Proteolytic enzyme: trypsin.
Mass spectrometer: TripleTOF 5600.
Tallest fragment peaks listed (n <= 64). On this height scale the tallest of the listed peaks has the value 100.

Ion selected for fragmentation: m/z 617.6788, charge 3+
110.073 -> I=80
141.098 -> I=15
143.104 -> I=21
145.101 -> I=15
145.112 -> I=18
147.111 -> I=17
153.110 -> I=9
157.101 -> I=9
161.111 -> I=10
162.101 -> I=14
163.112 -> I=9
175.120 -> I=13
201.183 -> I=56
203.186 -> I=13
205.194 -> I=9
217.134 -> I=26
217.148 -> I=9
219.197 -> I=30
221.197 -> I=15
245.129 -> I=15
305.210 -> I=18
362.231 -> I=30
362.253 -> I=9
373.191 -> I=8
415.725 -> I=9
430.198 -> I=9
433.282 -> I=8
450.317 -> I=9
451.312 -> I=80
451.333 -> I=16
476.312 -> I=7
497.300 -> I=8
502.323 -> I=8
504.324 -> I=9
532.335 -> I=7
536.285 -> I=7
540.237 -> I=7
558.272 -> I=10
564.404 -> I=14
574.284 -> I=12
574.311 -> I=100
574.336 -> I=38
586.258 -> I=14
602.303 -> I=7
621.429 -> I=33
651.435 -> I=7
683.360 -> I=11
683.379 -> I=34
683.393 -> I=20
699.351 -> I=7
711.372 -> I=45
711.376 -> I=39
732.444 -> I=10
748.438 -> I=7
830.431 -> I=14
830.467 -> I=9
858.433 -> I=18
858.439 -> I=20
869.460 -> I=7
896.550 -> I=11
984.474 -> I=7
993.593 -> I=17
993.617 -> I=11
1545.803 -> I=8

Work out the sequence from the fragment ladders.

Precursor record: m/z 617.6788 | charge 3+ | neutral mass 1850.015 Da.

y ions, from the C-terminus, starting at water plus a proton (19.018):
y1 451.312: +432.294 = K(+304.21)
y2 564.404: +113.092 = L/I
y3 621.429: +57.025 = G
y5 896.550: +275.121 = possibly F + Q
y6 993.593: +97.043 = P
Difference between MH+ and the last y ion: 857.43 = a gap that this step does not resolve

b series, N-terminal end first, starting from the mass of a proton (1.007):
b1 362.231: +361.224 = G with the terminal +304.21
b3 574.311: +212.080 = possibly D + P
b4 711.372: +137.061 = H
b5 858.439: +147.067 = F

These steps get as far as [iTRAQ8plex]-G[gap 212.080]HFP[gap 275.121]GLK[iTRAQ8plex], leaving the gaps open. L = Leu or Ile.

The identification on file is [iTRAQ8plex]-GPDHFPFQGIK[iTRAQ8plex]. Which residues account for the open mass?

212.080 = PD (calculated 212.080)
275.121 = FQ (calculated 275.127)
Calculated mass 1850.030 Da; observed 1850.015 Da.

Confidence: near certain, 99%
Annotated peaks:
574.311,b_3
110.073,imm(H)
451.312,y_1
711.372,b_4
683.379,a_4
621.429,y_3
362.231,b_1
858.439,b_5
305.210,cleaved tag
993.593,y_6
564.404,y_2
896.550,y_5
732.444,y_4-NH3
497.300,y_6(2+)